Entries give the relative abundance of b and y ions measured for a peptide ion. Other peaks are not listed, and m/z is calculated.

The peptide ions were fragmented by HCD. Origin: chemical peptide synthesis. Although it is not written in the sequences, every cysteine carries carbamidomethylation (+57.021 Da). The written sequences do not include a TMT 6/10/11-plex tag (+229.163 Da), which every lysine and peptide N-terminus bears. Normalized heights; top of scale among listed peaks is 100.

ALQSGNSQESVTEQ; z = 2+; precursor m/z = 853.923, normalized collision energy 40
mass:147.076, int:93, ann:y1
mass:276.119, int:6, ann:y2
mass:301.207, int:47, ann:b1
mass:414.291, int:68, ann:b2
mass:542.350, int:100, ann:b3
mass:629.382, int:46, ann:b4
mass:686.403, int:46, ann:b5
mass:800.446, int:80, ann:b6
mass:887.478, int:38, ann:b7
mass:1015.537, int:25, ann:b8
mass:1144.580, int:27, ann:b9
mass:1231.612, int:17, ann:b10

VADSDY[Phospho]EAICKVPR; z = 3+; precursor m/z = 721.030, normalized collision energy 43
mass:175.119, int:64, ann:y1
mass:272.172, int:100, ann:y2
mass:329.239, int:71, ann:b1
mass:364.753, int:8, ann:y4^2
mass:371.240, int:24, ann:y3
mass:400.276, int:32, ann:b2
mass:444.768, int:9, ann:y5^2
mass:501.310, int:9, ann:y6^2
mass:515.303, int:81, ann:b3
mass:536.829, int:17, ann:y7^2
mass:601.350, int:4, ann:y8^2
mass:602.335, int:17, ann:b4
mass:717.362, int:82, ann:b5
mass:722.865, int:7, ann:y9^2
mass:728.498, int:6, ann:y4
mass:888.529, int:12, ann:y5
mass:960.391, int:9, ann:b6
mass:1001.613, int:8, ann:y6
mass:1072.650, int:5, ann:y7
mass:1089.434, int:10, ann:b7
mass:1160.471, int:11, ann:b8
mass:1273.555, int:3, ann:b9

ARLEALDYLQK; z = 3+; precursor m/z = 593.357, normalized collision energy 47
mass:229.158, int:12, ann:b2^2
mass:301.207, int:5, ann:b1
mass:350.221, int:34, ann:b4^2
mass:376.276, int:56, ann:y1
mass:385.740, int:11, ann:b5^2
mass:442.282, int:8, ann:b6^2
mass:457.308, int:6, ann:b2
mass:499.795, int:100, ann:b7^2
mass:504.334, int:42, ann:y2
mass:581.327, int:5, ann:b8^2
mass:617.418, int:15, ann:y3
mass:637.869, int:2, ann:b9^2
mass:699.435, int:14, ann:b4
mass:770.472, int:8, ann:b5
mass:780.482, int:9, ann:y4
mass:883.556, int:4, ann:b6
mass:895.509, int:3, ann:y5
mass:998.583, int:34, ann:b7
mass:1161.646, int:3, ann:b8

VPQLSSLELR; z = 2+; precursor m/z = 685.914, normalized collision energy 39
mass:175.119, int:30, ann:y1
mass:288.203, int:49, ann:y2
mass:329.239, int:100, ann:b1
mass:417.246, int:2, ann:y3
mass:521.798, int:3, ann:y9^2
mass:530.330, int:2, ann:y4
mass:554.350, int:8, ann:b3
mass:617.362, int:3, ann:y5
mass:667.434, int:4, ann:b4
mass:704.394, int:8, ann:y6
mass:754.466, int:3, ann:b5
mass:817.478, int:8, ann:y7
mass:841.498, int:5, ann:b6
mass:945.536, int:4, ann:y8
mass:954.582, int:2, ann:b7
mass:1042.589, int:68, ann:y9
mass:1083.625, int:6, ann:b8